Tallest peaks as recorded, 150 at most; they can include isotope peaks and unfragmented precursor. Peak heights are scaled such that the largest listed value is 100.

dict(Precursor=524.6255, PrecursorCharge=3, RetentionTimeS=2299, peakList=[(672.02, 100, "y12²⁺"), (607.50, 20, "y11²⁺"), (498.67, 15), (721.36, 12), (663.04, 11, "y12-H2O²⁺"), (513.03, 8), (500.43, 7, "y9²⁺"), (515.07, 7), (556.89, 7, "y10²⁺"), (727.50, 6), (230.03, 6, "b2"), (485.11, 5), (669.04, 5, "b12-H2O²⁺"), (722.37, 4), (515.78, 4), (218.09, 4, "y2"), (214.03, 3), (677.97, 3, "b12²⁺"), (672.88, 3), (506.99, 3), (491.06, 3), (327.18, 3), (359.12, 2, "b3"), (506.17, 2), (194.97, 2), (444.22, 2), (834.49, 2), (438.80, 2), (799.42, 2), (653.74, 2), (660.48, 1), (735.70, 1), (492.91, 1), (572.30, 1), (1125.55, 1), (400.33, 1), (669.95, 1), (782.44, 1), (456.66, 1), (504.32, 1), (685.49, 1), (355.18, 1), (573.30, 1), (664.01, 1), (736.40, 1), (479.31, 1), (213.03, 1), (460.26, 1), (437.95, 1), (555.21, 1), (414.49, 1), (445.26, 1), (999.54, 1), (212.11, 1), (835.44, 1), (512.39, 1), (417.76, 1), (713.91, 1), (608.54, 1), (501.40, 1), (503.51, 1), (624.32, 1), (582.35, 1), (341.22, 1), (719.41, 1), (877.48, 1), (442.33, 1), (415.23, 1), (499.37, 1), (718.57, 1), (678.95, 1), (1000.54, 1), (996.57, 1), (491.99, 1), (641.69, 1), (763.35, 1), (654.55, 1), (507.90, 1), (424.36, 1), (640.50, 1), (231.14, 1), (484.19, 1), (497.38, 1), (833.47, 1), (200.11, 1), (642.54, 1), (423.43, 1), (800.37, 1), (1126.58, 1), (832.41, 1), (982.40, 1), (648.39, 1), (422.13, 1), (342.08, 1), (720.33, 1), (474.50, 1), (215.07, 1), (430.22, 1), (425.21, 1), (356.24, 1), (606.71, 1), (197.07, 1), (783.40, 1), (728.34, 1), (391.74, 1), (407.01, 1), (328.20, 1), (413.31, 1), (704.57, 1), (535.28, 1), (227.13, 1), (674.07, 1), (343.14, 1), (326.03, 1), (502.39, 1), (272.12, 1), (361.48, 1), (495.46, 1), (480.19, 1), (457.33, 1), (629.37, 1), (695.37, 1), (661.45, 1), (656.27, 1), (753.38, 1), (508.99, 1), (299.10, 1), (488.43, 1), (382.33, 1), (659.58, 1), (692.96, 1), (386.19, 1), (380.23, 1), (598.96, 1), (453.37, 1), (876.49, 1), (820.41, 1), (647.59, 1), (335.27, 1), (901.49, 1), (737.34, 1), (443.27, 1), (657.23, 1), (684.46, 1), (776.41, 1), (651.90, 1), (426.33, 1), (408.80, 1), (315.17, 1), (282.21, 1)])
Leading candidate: TQETISINIKPEAK, probability 0.99
Chemical formula: C68H118N18O24; Precursor mass error: -1.2 ppm; Bond coverage: 5 of 13; Order not fixed by the main ion series: T1-Q2, S6-E12, A13-K14

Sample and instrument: The digesting enzyme was trypsin. Tandem mass spectra were obtained on LTQ Orbitrap Velos by means of CID fragmentation. Low-resolution MS/MS; allow 0.5 m/z on fragment masses.